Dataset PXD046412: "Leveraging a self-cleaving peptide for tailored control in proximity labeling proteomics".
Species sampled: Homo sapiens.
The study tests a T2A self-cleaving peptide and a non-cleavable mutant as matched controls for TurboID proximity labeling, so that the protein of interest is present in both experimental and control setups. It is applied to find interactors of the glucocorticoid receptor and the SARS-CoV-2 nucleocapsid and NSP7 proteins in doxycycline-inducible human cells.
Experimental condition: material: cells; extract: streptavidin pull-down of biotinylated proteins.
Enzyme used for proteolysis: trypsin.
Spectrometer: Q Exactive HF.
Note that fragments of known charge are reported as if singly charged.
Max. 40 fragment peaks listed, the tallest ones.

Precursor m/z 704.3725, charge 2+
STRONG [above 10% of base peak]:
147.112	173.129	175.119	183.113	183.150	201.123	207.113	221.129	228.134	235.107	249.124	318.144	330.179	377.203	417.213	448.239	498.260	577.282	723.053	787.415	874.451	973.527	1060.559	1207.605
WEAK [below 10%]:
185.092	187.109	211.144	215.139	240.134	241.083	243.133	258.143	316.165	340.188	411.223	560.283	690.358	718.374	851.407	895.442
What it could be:
* VTFSVSPIEATEK, confident
Modifications: none | Calculated mass: 1406.7293 Da | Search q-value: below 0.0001 | Source protein: Microtubule-associated tumor suppressor 1 (MTUS1, Q9ULD2) | Protein positions: 438-450
Fragment assignments: 147.112 = y1, 173.129 = a2, 183.113 = b2-H2O, 183.150 = internal PI-CO, 185.092 = internal SP, 187.109 = internal SV, 201.123 = b2, 207.113 = internal FS-CO, 211.144 = internal PI, 215.139 = internal IE-CO, 221.129 = internal TF-CO, 235.107 = internal FS, 243.133 = internal IE, 249.124 = internal TF, 258.143 = y2-H2O, 330.179 = b3-H2O, 340.188 = internal PIE, 377.203 = y3, 411.223 = internal PIEA, 417.213 = b4-H2O, 448.239 = y4, 577.282 = y5, 690.358 = y6, 718.374 = b7, 787.415 = y7, 874.451 = y8, 973.527 = y9, 1060.559 = y10, 1207.605 = y11